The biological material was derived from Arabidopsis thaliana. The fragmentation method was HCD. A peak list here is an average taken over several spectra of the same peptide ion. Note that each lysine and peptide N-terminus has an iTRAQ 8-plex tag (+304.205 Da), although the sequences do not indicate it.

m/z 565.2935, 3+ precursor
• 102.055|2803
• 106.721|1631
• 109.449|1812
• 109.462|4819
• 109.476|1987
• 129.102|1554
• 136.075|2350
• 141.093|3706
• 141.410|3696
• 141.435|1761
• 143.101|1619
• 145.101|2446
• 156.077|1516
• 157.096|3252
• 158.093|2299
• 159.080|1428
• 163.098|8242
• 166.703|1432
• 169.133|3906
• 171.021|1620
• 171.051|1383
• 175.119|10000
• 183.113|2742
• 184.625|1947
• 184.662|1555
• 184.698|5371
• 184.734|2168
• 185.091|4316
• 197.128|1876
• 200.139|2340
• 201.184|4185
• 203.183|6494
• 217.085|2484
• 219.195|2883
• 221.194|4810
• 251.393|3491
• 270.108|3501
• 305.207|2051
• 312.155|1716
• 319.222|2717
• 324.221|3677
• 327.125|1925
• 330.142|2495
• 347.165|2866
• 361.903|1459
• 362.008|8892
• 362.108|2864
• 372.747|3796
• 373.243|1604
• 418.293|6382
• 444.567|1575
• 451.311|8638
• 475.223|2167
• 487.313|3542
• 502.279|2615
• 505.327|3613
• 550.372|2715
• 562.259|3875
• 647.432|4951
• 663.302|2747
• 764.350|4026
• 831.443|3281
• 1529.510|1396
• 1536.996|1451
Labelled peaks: 175.119 = y1 +R; 347.165 = y3 +GD; 475.223 = y5 +GA; 562.259 = y6 +S; 663.302 = y7 +T; 764.350 = y8 +T; 418.293 = b1 +I; 505.327 = b2 +S; 831.443 = b6; 158.093 = y1-NH3; 330.142 = y3-NH3; 487.313 = b2-H2O; 270.108 = int(PGD); 327.125 = int(PGDG); 305.207 = cleaved tag
First choice: ISPGDGVTTSGAGDR, 99%
Calculated monoisotopic mass: 1692.8585 Da
Intensity explained: 27%
Bond coverage: 9 of 14
Order not shown by the fragments: P3-G6, G11-A12, G13-D14